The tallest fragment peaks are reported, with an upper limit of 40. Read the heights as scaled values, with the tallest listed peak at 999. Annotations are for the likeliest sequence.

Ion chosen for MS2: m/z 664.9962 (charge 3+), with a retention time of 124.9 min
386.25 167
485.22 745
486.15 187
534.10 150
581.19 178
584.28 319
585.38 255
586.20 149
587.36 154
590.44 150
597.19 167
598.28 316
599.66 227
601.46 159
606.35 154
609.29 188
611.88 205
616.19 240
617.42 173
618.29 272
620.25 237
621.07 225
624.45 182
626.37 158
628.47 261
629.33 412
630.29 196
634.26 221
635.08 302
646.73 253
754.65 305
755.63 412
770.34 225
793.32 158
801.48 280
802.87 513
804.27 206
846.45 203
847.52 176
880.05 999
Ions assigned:
386.25,y3 +SNR(+10)
485.22,y4 +V
584.28,y5 +V
770.34,y6 +W
880.05,y16 2+
801.48,b8
754.65,b14 2+
804.27,b15 2+ +V
486.15,y4 isotope
First choice: AYPDVAALSDGYWVVSNR(+10) (confidence 0.90)
Molecular formula: C84[13C]6H131N19[15N]4O28
Calculated mass: 1991.9617 Da
Organism: Homo sapiens

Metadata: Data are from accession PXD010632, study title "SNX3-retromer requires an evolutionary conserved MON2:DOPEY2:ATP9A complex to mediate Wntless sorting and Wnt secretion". Sample organism: Homo sapiens. The sample: strain: RPE-1; material: cell lysate; extract: GFP nanotrap immunoprecipitation; silac channels: GFP (light), GFP-SNX3 (medium), GFP-SNX12 (heavy). Digest: trypsin. Mass spectrometer LTQ Orbitrap Velos, fragmentation CID. MS2 resolution: low (0.5 m/z tolerance).